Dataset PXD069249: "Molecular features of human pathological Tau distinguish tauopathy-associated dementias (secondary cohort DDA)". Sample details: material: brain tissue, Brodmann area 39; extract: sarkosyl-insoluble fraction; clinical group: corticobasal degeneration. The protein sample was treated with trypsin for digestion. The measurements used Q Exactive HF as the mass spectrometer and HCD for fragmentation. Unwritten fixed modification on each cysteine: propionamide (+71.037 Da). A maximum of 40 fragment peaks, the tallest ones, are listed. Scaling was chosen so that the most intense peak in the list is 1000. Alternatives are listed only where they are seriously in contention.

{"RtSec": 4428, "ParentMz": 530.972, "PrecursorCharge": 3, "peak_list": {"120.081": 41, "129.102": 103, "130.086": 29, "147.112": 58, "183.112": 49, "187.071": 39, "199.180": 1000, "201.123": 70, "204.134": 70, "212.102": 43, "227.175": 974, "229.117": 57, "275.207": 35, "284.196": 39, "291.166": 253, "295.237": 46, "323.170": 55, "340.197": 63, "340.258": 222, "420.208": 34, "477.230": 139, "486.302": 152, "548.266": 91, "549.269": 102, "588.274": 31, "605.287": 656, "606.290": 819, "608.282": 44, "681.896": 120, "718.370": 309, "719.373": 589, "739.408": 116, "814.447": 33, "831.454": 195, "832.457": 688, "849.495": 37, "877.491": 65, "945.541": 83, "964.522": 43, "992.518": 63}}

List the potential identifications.
LDFLRPYTVPNKK [0.99]

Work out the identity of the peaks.
ion	m/z
immonium F	120.081
y1-H2O	129.102
y1-NH3	130.086
y1	147.112
a2	201.123
b2	229.117
y2	275.207
y4	486.302
y11²⁺	681.896
y12²⁺	739.408
y7-NH3	832.457

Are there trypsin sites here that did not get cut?
1 altogether: after K12.

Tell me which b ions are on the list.
b2.